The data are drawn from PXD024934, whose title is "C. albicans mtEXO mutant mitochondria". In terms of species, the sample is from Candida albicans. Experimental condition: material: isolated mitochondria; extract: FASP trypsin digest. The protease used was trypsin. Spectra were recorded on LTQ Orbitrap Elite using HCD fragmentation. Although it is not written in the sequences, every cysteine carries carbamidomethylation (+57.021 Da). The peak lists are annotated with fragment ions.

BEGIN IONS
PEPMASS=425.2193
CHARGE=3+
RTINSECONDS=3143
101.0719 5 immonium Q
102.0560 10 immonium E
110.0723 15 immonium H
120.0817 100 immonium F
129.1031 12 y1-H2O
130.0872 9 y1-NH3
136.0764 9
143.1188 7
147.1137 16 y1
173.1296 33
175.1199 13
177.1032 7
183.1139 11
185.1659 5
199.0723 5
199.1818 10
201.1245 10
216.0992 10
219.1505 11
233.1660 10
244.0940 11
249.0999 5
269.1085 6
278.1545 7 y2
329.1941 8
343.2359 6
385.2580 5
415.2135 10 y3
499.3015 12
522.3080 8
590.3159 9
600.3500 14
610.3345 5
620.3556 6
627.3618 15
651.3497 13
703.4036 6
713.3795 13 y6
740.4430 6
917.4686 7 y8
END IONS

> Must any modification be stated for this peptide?
Nope.

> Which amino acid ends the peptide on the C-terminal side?
Lysine, i.e. K.

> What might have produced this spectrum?
- INEGFGLQHMK | almost certain